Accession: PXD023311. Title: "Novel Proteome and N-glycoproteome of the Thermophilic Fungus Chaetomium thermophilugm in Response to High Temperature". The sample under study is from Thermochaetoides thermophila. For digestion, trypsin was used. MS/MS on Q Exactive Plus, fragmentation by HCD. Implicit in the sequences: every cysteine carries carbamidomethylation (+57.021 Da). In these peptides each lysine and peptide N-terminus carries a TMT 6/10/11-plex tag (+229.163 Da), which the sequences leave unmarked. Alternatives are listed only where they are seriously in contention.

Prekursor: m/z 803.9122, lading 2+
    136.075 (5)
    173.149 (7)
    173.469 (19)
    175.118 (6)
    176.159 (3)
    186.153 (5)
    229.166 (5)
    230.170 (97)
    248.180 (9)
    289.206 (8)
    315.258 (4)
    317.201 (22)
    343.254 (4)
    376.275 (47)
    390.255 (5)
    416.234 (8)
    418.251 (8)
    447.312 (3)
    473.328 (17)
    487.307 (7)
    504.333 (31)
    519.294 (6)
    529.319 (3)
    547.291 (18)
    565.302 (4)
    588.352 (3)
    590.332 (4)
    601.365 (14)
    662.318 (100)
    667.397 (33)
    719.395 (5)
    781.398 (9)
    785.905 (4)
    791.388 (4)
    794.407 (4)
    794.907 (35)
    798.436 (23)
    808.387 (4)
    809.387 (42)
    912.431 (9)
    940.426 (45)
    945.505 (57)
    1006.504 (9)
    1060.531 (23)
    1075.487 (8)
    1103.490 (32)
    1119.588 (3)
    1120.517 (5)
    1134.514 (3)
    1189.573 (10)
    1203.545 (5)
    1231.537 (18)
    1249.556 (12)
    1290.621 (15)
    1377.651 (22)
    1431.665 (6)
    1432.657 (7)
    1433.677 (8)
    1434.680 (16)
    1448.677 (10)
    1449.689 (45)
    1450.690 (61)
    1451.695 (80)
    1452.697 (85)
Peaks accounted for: 136.075 (Imm-Y), 230.170 (whole tag), 289.206 (a_1), 317.201 (b_1), 376.275 (y_1), 390.255 (a_2), 418.251 (b_2), 487.307 (y_2-NH3), 504.333 (y_2), 519.294 (a_3), 547.291 (b_3), 662.318 (b_4), 667.397 (y_3), 794.907 (precursor-H2O++), 798.436 (y_4), 809.387 (b_5), 912.431 (a_6), 940.426 (b_6), 945.505 (y_5), 1060.531 (y_6), 1075.487 (a_7), 1103.490 (b_7), 1189.573 (y_7), 1203.545 (a_8), 1231.537 (b_8), 1290.621 (y_8)
First choice: STEDFMYQK
Assignment confidence: near certain, 99%
Competing matches: none in contention
PTMs: only the fixed ones
Formula: C66[13C]8H113N13[15N]2O22S
Monoisotopic mass: 1605.8114 Da
Matched intensity: 58%
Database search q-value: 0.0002
Protein match: NADPH--cytochrome P450 reductase (cprA, G0S5R5)
Precursor neutral mass: 1605.810 Da
Residues whose order the peaks leave open: none